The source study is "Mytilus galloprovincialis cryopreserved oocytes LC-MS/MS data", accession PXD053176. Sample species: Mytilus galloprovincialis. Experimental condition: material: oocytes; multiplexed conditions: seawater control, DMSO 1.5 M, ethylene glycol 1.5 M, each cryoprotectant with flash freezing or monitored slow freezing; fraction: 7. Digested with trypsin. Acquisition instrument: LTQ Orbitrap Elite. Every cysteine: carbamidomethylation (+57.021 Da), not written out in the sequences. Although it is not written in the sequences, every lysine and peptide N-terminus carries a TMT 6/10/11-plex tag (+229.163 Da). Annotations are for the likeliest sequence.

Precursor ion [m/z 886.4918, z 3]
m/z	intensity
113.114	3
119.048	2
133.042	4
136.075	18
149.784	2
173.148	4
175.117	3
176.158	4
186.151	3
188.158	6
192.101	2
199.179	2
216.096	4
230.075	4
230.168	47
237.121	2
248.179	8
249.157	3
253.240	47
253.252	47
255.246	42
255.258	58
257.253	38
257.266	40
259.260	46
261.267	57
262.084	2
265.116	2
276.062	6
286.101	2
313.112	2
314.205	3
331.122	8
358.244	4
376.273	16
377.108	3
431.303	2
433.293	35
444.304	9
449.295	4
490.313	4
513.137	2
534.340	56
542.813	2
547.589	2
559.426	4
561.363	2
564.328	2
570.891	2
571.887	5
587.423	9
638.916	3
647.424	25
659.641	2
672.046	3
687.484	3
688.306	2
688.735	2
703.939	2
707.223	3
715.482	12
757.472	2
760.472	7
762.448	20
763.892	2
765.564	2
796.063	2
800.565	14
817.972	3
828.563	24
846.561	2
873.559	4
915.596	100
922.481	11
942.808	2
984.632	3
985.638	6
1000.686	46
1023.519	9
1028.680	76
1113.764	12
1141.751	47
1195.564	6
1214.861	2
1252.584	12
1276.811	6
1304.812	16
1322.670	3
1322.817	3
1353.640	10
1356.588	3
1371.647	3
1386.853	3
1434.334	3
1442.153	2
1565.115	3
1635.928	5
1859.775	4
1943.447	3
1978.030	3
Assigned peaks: 376.27: y1 +K | 433.29: y2 +G | 534.34: y3 +T | 647.42: y4 +I | 762.45: y5 +D | 922.48: y6 +C | 1023.52: y7 +T | 1195.56: y9 +GD | 1252.58: y10 +G | 1353.64: y11 +T | 587.42: b1 +K | 715.48: b2 +Q | 358.24: b2++ | 828.56: b3 +L | 915.60: b4 +S | 1028.68: b5 +L | 1141.75: b6 +L | 1304.81: b7 +Y | 817.97: b11++ | 449.30: b4-H2O++ | 559.43: a1 | 687.48: a2 | 800.57: a3 | 1000.69: a5 | 1113.76: a6 | 216.10: int TGG | 230.08: int GGD | 237.12: int YT-CO | 262.08: int TC | 265.12: int YT | 276.06: int CD | 314.21: int LSL | 331.12: int TGGD | 377.11: int DTC | 133.04: C(cam) immonium | 136.08: Y immonium | 230.17: tag ion
Assignment: KQLSLLYTGGDTCDITGK
Confidence: near certain
Modified residues: only the fixed ones | Monoisotopic mass: 2656.4714 Da | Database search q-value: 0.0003 | Species: Mytilus galloprovincialis | Order not shown by the fragments: G10-D11